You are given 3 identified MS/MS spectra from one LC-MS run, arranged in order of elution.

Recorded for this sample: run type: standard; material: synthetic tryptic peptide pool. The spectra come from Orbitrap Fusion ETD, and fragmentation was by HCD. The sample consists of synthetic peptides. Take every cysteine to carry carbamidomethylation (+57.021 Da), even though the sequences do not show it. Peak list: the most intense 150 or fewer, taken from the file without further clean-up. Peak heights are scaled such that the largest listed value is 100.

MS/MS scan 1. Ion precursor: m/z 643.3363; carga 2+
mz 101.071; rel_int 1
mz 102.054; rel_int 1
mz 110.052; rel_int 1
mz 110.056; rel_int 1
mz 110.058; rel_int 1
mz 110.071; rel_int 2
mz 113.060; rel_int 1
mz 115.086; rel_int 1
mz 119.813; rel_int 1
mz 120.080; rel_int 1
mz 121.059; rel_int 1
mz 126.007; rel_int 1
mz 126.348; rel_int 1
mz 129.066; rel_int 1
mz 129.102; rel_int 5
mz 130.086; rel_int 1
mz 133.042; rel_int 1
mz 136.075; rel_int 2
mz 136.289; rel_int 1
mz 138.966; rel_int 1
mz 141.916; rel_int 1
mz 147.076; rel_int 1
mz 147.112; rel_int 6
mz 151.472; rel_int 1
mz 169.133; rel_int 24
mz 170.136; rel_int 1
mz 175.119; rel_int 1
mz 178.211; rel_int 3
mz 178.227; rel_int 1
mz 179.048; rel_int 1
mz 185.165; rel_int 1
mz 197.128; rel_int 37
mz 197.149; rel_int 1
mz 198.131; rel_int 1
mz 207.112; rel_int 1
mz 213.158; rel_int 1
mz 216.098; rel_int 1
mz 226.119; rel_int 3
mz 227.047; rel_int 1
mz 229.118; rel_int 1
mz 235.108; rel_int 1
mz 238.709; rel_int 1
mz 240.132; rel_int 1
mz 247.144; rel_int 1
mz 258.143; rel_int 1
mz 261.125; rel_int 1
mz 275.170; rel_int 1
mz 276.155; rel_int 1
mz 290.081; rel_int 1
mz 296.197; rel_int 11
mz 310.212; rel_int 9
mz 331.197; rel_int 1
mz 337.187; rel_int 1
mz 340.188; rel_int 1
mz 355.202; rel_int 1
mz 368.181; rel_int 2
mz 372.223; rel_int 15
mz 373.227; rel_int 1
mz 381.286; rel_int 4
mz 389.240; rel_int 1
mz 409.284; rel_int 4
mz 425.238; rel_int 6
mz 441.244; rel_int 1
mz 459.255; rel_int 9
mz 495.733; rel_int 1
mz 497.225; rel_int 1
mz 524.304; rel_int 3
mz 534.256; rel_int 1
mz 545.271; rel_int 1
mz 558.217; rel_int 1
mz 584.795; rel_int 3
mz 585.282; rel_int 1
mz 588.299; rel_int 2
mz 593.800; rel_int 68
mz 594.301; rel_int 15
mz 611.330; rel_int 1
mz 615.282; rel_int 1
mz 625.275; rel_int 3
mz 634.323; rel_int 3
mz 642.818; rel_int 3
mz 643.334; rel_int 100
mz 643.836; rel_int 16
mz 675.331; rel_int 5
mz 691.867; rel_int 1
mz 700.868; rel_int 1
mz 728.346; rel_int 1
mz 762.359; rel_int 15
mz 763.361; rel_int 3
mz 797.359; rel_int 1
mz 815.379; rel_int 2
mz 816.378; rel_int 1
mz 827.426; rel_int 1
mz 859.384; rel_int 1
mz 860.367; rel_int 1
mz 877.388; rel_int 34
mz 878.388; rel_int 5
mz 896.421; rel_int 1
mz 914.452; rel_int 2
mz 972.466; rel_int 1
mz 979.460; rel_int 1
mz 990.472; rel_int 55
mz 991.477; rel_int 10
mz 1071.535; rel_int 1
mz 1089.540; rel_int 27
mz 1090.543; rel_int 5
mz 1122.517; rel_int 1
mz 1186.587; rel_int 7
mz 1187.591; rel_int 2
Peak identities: 101.07 (imm. Q), 102.05 (imm. E), 129.10 (y1-H2O), 130.09 (y1-NH3), 147.11 (y1), 169.13 (a2), 170.14 (a2 iso1), 185.17 (internal VL-CO), 197.13 (b2), 198.13 (b2 iso1), 213.16 (internal VL), 226.12 (internal PQ), 229.12 (internal LD), 258.14 (y2-NH3), 275.17 (y2), 296.20 (b3), 310.21 (internal PVL), 355.20 (y3-NH3), 372.22 (y3), 373.23 (y3 iso1), 381.29 (a4), 409.28 (b4), 425.24 (internal PVLD), 441.24 (y4-H2O), 459.26 (y4), 495.73 (y9++), 524.30 (b5), 545.27 (y10++), 584.80 (y11-H2O++), 585.28 (y11-NH3++), 588.30 (y5), 593.80 (y11++), 594.30 (y11++ iso1), 611.33 (b6), 634.32 (prec-H2O++), 643.33 (prec++), 643.84 (prec++ iso1), 675.33 (y6), 762.36 (y7), 763.36 (y7 iso1), 859.38 (y8-H2O), 860.37 (y8-NH3), 877.39 (y8), 878.39 (y8 iso1), 896.42 (b9-H2O), 914.45 (b9), 972.47 (y9-H2O), 990.47 (y9), 991.48 (y9 iso1), 1071.54 (y10-H2O), 1089.54 (y10), 1090.54 (y10 iso1), 1122.52 (b11-NH3), 1186.59 (y11), 1187.59 (y11 iso1)
Best match: VPVLDSSESPQK, probability 99%
Monoisotopic mass: 1284.6561 Da | Precursor mass error: +1.5 ppm | Bonds covered: 11 of 11

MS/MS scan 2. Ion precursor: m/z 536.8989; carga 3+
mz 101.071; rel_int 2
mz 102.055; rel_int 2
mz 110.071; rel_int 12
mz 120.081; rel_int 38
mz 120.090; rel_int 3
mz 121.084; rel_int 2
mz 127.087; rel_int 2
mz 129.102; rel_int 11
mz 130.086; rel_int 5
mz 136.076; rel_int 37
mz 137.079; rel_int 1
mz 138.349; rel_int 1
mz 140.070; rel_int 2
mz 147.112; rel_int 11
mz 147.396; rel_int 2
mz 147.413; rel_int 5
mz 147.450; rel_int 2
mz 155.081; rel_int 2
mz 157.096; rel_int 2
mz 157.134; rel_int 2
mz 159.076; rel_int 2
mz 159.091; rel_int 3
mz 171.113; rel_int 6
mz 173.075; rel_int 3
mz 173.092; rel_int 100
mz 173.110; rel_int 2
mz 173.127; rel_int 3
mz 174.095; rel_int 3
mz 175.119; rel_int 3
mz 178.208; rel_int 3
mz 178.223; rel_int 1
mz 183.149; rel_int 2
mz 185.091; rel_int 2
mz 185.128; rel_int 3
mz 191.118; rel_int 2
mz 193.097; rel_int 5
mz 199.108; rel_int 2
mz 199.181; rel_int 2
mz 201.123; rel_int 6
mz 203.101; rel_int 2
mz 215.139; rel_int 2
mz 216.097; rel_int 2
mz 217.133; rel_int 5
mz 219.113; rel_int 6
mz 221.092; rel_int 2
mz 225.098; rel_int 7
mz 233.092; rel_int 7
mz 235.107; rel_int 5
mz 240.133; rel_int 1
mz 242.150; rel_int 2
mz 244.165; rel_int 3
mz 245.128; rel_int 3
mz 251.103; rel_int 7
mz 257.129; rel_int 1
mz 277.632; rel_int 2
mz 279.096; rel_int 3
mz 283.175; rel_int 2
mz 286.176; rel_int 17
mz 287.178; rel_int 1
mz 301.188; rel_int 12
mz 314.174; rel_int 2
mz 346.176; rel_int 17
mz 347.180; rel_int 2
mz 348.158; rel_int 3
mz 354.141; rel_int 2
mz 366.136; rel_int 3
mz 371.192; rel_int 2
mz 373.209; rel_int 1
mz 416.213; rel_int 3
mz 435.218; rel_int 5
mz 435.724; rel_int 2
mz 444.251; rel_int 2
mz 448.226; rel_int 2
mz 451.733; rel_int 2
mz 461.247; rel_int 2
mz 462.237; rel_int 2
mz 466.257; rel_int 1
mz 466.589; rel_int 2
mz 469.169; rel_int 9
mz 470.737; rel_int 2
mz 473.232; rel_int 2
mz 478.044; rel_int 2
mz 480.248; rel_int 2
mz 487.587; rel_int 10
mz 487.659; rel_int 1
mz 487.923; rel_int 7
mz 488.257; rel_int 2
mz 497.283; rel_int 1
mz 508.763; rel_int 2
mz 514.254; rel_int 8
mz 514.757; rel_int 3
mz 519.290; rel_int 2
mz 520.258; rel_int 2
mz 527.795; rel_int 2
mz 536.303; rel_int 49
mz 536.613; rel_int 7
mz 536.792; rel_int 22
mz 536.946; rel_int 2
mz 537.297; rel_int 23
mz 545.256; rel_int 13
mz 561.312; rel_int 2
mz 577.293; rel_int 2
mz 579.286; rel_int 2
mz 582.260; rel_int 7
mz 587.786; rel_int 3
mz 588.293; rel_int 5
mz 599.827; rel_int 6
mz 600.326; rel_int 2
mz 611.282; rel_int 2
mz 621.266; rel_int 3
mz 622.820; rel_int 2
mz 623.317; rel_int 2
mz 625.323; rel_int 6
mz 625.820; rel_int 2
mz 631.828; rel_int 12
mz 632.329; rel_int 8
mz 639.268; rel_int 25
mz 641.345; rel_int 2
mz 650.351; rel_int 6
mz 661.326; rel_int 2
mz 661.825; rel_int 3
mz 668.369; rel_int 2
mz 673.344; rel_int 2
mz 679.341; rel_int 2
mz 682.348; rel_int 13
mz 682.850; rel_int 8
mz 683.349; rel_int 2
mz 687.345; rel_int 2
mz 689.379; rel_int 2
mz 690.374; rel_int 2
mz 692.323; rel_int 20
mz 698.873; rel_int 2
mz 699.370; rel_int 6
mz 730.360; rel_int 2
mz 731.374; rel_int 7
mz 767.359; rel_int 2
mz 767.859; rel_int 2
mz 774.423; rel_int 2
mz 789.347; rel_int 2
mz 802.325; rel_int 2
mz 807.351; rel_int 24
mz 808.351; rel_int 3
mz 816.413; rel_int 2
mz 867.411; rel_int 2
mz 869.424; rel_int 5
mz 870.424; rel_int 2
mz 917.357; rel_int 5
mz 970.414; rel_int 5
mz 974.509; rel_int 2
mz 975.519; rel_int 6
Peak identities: 102.06 (imm. E), 110.07 (imm. H), 120.08 (imm. F), 121.08 (imm. F iso1), 129.10 (y1-H2O), 130.09 (y1-NH3), 136.08 (imm. Y), 137.08 (imm. Y iso1), 147.11 (y1), 225.10 (b2), 244.17 (y2), 283.18 (y3-H2O), 301.19 (y3), 354.14 (b3), 416.21 (y4), 469.17 (b4), 545.26 (y5), 611.28 (a6), 621.27 (b6-H2O), 639.27 (b6), 692.32 (y6), 789.35 (y7-H2O), 802.33 (b7), 807.35 (y7), 808.35 (y7 iso1), 917.36 (b8), 970.41 (y8)
Best match: SHEDIGYDFEDGPK, probability 99%
Monoisotopic mass: 1607.6740 Da | Precursor mass error: +0.6 ppm | Bonds covered: 11 of 13

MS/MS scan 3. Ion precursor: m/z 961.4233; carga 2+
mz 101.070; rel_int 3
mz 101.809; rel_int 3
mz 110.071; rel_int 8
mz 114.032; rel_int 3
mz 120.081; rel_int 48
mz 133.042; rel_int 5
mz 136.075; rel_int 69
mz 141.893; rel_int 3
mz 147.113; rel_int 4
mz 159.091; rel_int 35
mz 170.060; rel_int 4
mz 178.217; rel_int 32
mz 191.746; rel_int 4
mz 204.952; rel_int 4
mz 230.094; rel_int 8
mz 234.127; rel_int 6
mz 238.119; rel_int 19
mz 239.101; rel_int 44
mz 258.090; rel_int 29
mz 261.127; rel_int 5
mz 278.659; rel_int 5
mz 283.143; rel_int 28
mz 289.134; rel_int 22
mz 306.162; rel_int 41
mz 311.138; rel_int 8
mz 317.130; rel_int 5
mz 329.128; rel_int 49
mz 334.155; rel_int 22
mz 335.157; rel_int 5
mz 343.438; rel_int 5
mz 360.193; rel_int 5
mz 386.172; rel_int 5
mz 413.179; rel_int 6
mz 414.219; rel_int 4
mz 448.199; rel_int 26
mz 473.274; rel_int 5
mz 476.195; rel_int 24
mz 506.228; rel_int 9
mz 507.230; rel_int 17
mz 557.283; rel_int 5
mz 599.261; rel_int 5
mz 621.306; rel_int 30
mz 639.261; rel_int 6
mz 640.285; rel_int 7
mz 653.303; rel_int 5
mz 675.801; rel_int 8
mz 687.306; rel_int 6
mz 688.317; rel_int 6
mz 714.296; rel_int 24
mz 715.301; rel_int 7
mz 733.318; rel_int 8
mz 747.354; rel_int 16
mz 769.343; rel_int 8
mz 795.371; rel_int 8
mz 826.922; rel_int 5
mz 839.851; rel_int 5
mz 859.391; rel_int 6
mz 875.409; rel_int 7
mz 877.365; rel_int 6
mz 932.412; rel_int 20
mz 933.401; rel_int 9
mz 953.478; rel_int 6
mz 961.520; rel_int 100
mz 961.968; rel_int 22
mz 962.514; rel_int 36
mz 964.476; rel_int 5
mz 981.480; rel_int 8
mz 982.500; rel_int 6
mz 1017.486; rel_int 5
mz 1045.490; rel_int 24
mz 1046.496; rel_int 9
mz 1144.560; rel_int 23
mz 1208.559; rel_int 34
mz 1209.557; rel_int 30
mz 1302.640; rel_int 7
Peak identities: 101.07 (imm. Q), 110.07 (imm. H), 120.08 (imm. F), 133.04 (imm. C(cam)), 136.08 (imm. Y), 159.09 (imm. W), 230.09 (internal PC-CO), 239.10 (y2), 258.09 (internal PC), 261.13 (internal YP), 283.14 (internal FY-CO), 306.16 (a2), 311.14 (internal FY), 329.13 (internal PCA), 334.16 (b2), 335.16 (b2 iso1), 386.17 (y3), 414.22 (internal HIY), 476.20 (internal PCAF), 639.26 (internal PCAFY), 653.30 (b10++), 687.31 (y11++), 714.30 (y6), 715.30 (y6 iso1), 733.32 (b11++), 859.39 (y14-H2O++), 877.37 (y7), 932.41 (b7), 933.40 (b7 iso1), 1017.49 (a8), 1045.49 (b8), 1046.50 (b8 iso1), 1144.56 (b9-CH4SO), 1208.56 (b9), 1209.56 (b9 iso1)
Best match: WFQSM[Oxidation]VHIYPCAFYG, probability 99%
Monoisotopic mass: 1920.8327 Da | Precursor mass error: -0.4 ppm | Bonds covered: 9 of 14